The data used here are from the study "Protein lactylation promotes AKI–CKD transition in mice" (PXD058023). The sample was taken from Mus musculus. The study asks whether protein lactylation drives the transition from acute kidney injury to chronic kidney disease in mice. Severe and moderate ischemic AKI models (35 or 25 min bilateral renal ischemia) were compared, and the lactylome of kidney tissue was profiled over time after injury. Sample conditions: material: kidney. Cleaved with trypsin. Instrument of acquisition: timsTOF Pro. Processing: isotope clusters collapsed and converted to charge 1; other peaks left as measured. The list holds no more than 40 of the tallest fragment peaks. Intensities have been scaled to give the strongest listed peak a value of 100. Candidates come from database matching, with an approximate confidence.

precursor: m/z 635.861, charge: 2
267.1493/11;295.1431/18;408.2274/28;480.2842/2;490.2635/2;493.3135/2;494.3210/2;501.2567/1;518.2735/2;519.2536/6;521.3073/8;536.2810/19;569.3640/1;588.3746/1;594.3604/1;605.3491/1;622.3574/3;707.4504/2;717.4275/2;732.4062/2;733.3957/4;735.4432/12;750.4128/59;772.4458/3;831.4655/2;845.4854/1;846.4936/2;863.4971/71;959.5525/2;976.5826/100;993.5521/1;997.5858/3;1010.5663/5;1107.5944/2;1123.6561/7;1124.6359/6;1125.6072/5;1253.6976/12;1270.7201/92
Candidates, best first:
1) FFLLK(hib)QFNK 90%
Modifications: hydroxyisobutyrylation on K5
Chemical formula: C64H95N13O14
Intensity explained: 92%
Backbone bonds with an ion: 7 of 8
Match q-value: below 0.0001
Stretches of unproven order: N8-K9
Assigned peaks:
ion	m/z
y7	976.5826
precursor	1270.7201
b6	863.4971
y5	750.4128
b3	408.2274
y4	536.2810
b2	295.1431
b5	735.4432
a2	267.1493
b4	521.3073
y8	1123.6561
y4-NH3	519.2536
b7	1010.5663
y5-NH3	733.3957
a5	707.4504
y4-H2O	518.2735
a4	493.3135
y7-NH3 2+	480.2842
b8-NH3	1107.5944
b5-H2O	717.4275
y7-NH3	959.5525
internal K(hib)QF	490.2635
internal LLK(hib)Q	569.3640
b6-H2O	845.4854
internal FLLK(hib)	588.3746
b7-NH3	993.5521